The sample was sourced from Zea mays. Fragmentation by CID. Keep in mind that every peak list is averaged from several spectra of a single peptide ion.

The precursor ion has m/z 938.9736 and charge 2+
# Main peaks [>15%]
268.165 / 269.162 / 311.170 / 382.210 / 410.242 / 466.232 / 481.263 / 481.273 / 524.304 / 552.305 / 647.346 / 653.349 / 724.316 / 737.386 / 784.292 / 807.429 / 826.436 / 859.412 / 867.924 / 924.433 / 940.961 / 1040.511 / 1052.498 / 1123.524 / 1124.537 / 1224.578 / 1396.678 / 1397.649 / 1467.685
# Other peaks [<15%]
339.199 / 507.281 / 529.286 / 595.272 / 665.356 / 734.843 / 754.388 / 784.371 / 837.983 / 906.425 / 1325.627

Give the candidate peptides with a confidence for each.
PVAAAAATTAQSLEESFGR
Conf.: 99%

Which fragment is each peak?
  268.165 b3
  339.199 b4
  410.242 b5
  466.232 y4
  481.273 b6
  552.305 b7
  595.272 y5
  653.349 b8
  724.316 y6
  754.388 b9
  807.429 b10-H2O
  906.425 y8-H2O
  924.433 y8
  1040.511 b12
  1052.498 y9
  1123.524 y10
  1124.537 y10 isotope
  1224.578 y11
  1325.627 y12
  1396.678 y13
  1467.685 y14

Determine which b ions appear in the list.
b3, b4, b5, b6, b7, b8, b9 and b12.